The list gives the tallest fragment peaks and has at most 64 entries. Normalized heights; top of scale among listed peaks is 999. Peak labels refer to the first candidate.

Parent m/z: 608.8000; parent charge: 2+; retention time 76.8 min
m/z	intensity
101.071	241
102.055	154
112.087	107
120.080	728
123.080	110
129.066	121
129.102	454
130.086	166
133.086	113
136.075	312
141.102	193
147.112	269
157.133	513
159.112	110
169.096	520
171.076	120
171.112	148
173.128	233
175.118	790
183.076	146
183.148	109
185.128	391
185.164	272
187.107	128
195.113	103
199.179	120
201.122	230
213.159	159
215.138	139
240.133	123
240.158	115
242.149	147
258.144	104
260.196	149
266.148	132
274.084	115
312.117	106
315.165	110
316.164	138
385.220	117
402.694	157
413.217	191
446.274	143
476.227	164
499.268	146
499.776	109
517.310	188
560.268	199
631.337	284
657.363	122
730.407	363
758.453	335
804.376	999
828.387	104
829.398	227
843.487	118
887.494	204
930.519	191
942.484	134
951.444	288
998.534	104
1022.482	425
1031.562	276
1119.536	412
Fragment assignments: immonium R-NH3 at 112.09, immonium F at 120.08, y1 at 175.12, b2 at 195.11, b3 at 266.15, internal PAF at 316.16, a4 at 385.22, y7^2 at 402.69, b4 at 413.22, y8^2 at 476.23, y7 at 804.38, y8 at 951.44, y9 at 1022.48, y10 at 1119.54
Leading candidate: PPAFPFC[Carbamidomethyl]GPAR (prob. 99%)
Molecular formula: C57H81N15O13S | Theoretical neutral mass: 1215.5859 Da | Bond coverage: 5 of 10 | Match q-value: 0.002 | Organism: Stylophora pistillata | Measured neutral mass: 1215.585 Da | Peptide ends: one end was not made by the enzyme | Residues whose order the peaks leave open: P5-A10

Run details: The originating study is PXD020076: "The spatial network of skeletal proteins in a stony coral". The specimen is from Stylophora pistillata. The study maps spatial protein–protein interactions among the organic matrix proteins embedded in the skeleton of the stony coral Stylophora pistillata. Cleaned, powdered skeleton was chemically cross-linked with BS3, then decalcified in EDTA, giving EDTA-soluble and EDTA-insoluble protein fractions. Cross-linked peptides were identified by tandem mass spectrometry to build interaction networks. Sample conditions: material: skeleton (cleaned skeletal powder); treatment: BS3 cross-linking; extract: EDTA-insoluble skeletal organic matrix. Protein digestion was performed with trypsin. Tandem mass spectra were obtained on Q Exactive HF.